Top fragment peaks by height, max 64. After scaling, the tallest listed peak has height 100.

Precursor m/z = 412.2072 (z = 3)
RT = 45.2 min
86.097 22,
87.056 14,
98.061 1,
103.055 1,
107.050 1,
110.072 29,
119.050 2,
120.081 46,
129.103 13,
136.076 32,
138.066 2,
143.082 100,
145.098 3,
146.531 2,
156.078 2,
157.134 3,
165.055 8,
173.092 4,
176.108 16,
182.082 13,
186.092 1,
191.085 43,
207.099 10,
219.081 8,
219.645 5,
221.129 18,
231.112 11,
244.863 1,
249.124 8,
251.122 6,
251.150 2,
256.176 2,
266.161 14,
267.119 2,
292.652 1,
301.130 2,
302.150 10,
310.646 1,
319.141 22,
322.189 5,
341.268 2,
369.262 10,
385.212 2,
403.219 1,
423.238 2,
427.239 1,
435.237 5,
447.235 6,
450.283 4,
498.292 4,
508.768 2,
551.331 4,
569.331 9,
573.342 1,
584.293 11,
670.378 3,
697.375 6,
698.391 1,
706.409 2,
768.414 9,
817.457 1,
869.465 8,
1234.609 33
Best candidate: SMFTAIHKHY - confident
Formula: C57H83N15O14S; Monoisotopic mass: 1233.5965 Da; Explained intensity: 61%; Cleavages seen: 8 of 9; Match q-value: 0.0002; Source protein: GMP reductase 1 (GMPR, P36959); Organism: Homo sapiens; Precursor neutral mass: 1233.600 Da; Order taken from the database: S1-M2
Ions assigned: [(182.082, "y(1)"), (319.141, "y(2)"), (447.235, "y(3)"), (584.293, "y(4)"), (292.652, "y(4)^2+"), (697.375, "y(5)"), (768.414, "y(6)"), (869.465, "y(7)"), (435.237, "y(7)^2+"), (508.768, "y(8)^2+"), (219.081, "b(2)"), (301.130, "y(2)-H2O"), (191.085, "a(2)"), (1234.609, "prec"), (145.098, "internal TA-CO"), (173.092, "internal TA"), (221.129, "internal FT-CO"), (231.112, "internal FT-H2O"), (249.124, "internal FT"), (251.150, "internal IH"), (266.161, "internal HK"), (322.189, "internal AIH"), (403.219, "internal HKH"), (423.238, "internal TAIH"), (450.283, "internal AIHK"), (86.097, "immonium L/I"), (110.072, "immonium H"), (120.081, "immonium F"), (136.076, "immonium Y")]

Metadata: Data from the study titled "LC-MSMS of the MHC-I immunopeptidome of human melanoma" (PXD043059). Organism(s): Homo sapiens. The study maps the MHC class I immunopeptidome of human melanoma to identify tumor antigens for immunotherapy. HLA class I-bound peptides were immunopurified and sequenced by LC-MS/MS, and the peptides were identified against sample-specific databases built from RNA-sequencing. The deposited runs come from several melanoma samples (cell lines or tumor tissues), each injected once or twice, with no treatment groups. Sample details: extract: MHC class I immunoprecipitated peptides. The experiment did not involve protease digestion of the sample. Acquisition instrument: orbitrap.